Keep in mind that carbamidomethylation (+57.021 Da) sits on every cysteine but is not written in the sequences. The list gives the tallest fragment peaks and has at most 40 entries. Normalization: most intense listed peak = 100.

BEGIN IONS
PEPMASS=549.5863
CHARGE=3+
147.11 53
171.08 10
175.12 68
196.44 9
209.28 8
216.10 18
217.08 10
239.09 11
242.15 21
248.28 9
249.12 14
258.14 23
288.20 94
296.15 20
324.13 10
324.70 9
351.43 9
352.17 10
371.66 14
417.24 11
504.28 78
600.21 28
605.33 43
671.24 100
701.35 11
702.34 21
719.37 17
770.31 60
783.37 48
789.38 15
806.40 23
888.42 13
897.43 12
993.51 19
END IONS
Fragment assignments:
175.12 y1 +R
288.20 y2 +I
417.24 y3 +E
504.28 y4 +S
605.33 y5 +T
719.37 y6 +N
806.40 y7 +S
600.21 b5
671.24 b6 +A
770.31 b7 +V
701.35 y6-H2O
702.34 y6-NH3
217.08 a2
216.10 internal NT
242.15 internal AVA
258.14 internal VAS
Top candidate: DESHMAVASNTSEIR
Assignment confidence: high, 99%
Intensity explained: 68% | Species: Caenorhabditis elegans | Precursor neutral mass: 1645.737 Da | Order not fixed by the main ion series: D1-M5

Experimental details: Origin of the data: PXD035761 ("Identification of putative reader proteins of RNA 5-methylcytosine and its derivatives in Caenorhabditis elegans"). The material is from Caenorhabditis elegans. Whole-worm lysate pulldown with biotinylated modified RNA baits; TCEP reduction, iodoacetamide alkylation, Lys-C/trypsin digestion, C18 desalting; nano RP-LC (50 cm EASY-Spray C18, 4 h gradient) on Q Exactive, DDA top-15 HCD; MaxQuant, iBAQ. Experimental condition: material: whole worm lysate, RNA bait pulldown; time: gravid adult; medium: NGM plates with E. coli HB101. Protein cleavage by trypsin. The data come from Q Exactive. The peak lists were processed by MaxQuant, which moves fragments of known charge to their 1+ m/z.